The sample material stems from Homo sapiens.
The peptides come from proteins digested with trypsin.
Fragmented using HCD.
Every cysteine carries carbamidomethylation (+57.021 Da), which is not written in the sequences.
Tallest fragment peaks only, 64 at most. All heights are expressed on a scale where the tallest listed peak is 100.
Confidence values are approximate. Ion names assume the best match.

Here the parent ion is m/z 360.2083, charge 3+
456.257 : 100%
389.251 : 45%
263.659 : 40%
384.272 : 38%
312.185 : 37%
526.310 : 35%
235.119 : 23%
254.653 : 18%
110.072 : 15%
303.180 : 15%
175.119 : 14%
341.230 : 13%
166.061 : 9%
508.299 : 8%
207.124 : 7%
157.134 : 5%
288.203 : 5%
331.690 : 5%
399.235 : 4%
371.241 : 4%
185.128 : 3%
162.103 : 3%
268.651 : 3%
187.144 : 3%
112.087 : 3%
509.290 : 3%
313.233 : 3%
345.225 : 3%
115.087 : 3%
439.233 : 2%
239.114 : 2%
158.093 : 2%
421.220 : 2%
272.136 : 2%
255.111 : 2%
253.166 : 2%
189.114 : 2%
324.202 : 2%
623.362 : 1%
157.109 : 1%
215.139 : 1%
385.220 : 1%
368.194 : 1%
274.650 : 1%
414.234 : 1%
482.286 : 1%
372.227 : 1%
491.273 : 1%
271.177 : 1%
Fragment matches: y1 +R at 175.12; y2 +L at 288.20; y3 +T at 389.25; y4 +H at 526.31; y4^2 at 263.66; y5 +P at 623.36; y5^2 at 312.19; b2 +AL at 185.13; b3 +R at 341.23; b4 +D at 456.26; y1-18 at 157.11; y1-17 at 158.09; y2-17 at 271.18; y3-18 at 371.24; y3-17 at 372.23; y4-18 at 508.30; y4-18^2 at 254.65; y5-18^2 at 303.18; b3-17 at 324.20; b4-17 at 439.23; a2 at 157.13; a3 at 313.23; int. TL-28 at 187.14; int. PH-28 at 207.12; int. TL at 215.14; int. PH at 235.12; int. HT at 239.11; int. RD at 272.14; int. LRD at 385.22; Imm-H at 110.07; Imm-R-17 at 112.09
Top candidate: ALRDPHTLR [99%]
Calculated monoisotopic mass: 1077.6043 Da | Precursor error: -1.2 ppm | Explained intensity: 83% | From protein: Zinc finger protein 408 (ZNF408, Q9H9D4) | Location: 559-567 | Species: Homo sapiens